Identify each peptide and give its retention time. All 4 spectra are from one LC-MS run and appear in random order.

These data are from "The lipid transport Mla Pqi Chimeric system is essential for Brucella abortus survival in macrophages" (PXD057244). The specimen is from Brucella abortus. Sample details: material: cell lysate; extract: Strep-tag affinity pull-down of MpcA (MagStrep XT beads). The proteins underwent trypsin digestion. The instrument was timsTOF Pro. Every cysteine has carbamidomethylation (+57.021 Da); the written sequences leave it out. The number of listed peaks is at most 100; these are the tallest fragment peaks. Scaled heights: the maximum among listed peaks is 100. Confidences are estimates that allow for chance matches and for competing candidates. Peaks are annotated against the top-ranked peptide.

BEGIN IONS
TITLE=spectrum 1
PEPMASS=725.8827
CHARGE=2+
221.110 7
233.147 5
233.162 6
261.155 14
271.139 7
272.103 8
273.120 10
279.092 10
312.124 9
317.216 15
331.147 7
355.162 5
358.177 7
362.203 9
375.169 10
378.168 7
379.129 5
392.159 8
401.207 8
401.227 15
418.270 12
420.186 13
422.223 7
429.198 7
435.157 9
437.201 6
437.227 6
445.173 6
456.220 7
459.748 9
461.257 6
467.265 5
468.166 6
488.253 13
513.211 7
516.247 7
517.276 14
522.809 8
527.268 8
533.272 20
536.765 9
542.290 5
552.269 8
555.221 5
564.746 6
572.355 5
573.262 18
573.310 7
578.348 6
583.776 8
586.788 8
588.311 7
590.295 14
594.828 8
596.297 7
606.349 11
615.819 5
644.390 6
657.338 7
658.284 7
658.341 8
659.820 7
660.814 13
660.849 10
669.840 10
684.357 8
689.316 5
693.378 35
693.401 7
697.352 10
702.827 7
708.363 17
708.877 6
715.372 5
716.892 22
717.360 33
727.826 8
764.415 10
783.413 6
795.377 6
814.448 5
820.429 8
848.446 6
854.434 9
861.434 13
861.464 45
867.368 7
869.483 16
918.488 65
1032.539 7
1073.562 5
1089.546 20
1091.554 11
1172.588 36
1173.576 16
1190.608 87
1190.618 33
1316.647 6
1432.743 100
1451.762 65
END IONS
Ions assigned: 1190.61 [y13], 918.49 [y10], 861.46 [y9], 1172.59 [y13-H2O], 693.38 [y7], 717.36 [p-NH3^2+], 533.27 [b5], 1089.55 [y12], 573.26 [b6-NH3], 1173.58 [y13-NH3], 317.22 [y3], 261.16 [b2], 590.30 [b6], 420.19 [int. FTGN], 660.81 [y14-NH3^2+], 418.27 [y4], 606.35 [y6], 273.12 [int. TGN], 764.42 [y8], 459.75 [y10^2+], 536.77 [y12-NH3^2+], 362.20 [b3], 586.79 [y13-H2O^2+], 516.25 [b5-NH3], 1032.54 [y11], 233.16 [a2]
Proposed sequence: IFTGNGPASSTTLGK
Posterior probability: 99%
Other candidates: n/a
Elution time: 24.6 minutes

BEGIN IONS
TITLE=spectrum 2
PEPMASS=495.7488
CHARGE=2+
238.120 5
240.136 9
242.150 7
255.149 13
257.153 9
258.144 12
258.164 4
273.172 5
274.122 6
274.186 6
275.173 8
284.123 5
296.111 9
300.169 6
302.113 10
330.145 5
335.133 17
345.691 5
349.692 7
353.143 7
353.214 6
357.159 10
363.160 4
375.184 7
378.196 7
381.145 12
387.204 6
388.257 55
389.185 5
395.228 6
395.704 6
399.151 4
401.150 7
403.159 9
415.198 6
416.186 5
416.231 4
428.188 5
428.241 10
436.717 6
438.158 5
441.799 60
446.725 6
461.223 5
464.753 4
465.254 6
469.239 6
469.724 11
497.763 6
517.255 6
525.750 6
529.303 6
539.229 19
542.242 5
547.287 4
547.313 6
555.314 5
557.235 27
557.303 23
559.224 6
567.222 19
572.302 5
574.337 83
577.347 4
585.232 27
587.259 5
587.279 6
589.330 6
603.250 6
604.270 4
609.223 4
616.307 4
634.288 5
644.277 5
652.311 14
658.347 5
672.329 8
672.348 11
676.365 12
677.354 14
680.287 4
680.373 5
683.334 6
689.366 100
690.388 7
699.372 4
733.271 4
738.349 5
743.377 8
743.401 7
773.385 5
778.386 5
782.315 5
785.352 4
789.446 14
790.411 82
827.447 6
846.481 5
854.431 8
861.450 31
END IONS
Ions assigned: 689.37 [y5], 574.34 [y4], 790.41 [y6], 388.26 [y3], 861.45 [y7], 585.23 [b5-H2O], 258.14 [y2-NH3], 302.11 [int. DW], 403.16 [int. TDW], 275.17 [y2], 242.15 [int. LQ], 274.12 [int. DW-CO], 603.25 [b5], 415.20 [int. DWL], 300.17 [int. WL], 284.12 [b3-H2O], 773.39 [y6-NH3], 399.15 [b4-H2O]
Proposed sequence: EATDWLQK
Posterior probability: 99%
Other candidates: n/a
Elution time: 24.8 minutes

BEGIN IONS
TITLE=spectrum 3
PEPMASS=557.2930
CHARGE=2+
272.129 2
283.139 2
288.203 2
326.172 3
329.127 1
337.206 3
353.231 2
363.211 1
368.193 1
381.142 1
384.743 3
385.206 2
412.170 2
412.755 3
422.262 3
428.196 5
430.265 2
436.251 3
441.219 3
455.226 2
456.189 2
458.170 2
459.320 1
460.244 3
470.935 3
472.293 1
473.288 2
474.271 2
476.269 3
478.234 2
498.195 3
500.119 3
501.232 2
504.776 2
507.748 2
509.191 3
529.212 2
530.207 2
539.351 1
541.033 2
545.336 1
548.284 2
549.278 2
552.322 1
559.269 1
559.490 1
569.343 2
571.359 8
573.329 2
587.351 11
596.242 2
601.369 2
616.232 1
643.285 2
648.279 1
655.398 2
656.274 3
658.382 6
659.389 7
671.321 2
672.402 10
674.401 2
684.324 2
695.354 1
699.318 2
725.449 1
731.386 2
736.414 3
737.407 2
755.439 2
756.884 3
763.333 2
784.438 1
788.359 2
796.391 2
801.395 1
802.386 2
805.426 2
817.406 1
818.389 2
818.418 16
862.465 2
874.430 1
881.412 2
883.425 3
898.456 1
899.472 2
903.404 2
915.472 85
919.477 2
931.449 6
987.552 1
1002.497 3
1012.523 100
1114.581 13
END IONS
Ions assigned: 1012.52 [y9], 915.47 [y8], 818.42 [y7], 587.35 [y5], 658.38 [y6], 428.20 [a4], 656.27 [b6], 456.19 [b4], 548.28 [p-H2O^2+], 385.21 [int. AEAL], 458.17 [int. PCAE], 569.34 [y5-H2O], 329.13 [int. PCA], 801.40 [y7-NH3]
Proposed sequence: TPPCAEALVR
Posterior probability: 99%
Other candidates: n/a
Elution time: 23.9 minutes

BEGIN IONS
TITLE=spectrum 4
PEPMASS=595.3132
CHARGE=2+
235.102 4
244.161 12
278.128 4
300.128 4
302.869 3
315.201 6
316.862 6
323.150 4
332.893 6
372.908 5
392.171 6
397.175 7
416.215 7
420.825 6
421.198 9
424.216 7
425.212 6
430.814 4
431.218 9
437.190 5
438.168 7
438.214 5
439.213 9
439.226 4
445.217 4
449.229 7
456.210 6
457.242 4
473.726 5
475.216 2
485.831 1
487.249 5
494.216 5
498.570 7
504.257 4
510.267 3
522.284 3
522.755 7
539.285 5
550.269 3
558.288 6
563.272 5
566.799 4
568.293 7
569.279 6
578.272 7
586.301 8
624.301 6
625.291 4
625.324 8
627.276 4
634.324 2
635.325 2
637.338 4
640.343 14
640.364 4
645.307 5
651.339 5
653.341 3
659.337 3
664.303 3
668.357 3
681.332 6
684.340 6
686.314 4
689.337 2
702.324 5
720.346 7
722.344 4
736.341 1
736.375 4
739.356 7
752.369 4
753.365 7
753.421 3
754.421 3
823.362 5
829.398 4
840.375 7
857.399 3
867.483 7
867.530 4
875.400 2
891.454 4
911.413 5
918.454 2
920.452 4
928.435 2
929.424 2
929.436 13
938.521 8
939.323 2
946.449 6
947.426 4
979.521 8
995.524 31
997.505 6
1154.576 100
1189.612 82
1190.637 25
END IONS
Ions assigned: 1189.61 [p], 995.52 [y10], 640.34 [y6], 586.30 [p-H2O^2+], 938.52 [y9], 867.48 [y8], 720.35 [b8-H2O], 558.29 [y11-NH3^2+], 946.45 [b10], 315.20 [y3], 437.19 [b5], 539.29 [y5], 438.21 [b9^2+], 473.73 [b10^2+], 566.80 [y11^2+], 323.15 [b4], 550.27 [b6], 753.42 [y7], 857.40 [b9-H2O], 918.45 [a10], 875.40 [b9], 928.44 [b10-H2O], 929.42 [b10-NH3]
Proposed sequence: GHGANITSHAPK
Posterior probability: 90%
Other candidates: n/a
Elution time: 8.7 minutes